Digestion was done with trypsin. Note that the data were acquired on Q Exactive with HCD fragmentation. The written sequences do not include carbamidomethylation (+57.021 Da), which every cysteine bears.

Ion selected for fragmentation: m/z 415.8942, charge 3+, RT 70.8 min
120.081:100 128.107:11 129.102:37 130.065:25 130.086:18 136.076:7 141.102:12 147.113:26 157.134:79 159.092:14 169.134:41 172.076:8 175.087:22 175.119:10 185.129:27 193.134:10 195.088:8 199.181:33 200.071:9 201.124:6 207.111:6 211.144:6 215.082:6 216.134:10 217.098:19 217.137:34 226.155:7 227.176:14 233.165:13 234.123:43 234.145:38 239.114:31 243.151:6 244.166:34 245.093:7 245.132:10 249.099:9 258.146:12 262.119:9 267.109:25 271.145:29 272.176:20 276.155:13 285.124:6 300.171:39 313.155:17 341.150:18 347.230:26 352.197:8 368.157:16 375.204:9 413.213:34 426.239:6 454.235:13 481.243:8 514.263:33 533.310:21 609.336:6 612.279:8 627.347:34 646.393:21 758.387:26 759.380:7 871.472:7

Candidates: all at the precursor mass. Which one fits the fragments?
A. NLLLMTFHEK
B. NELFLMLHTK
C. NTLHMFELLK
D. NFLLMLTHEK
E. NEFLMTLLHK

D, sequence NFLLMLTHEK. Matching the b and y ions to the spectrum gives 4 for A, 1 for B, 1 for C, 10 for D and 1 for E.

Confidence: almost certain, 99%
Peak identities: 147.113 -> y(1) +K | 276.155 -> y(2) +E | 413.213 -> y(3) +H | 207.111 -> y(3)++ | 514.263 -> y(4) +T | 627.347 -> y(5) +L | 758.387 -> y(6) +M | 871.472 -> y(7) +L | 262.119 -> b(2) +NF | 375.204 -> b(3) +L | 129.102 -> y(1)-H2O | 130.086 -> y(1)-NH3 | 258.146 -> y(2)-H2O | 609.336 -> y(5)-H2O | 245.093 -> b(2)-NH3 | 234.123 -> a(2) | 352.197 -> internal-LTH | 368.157 -> internal-THE | 481.243 -> internal-LTHE | 120.081 -> F immonium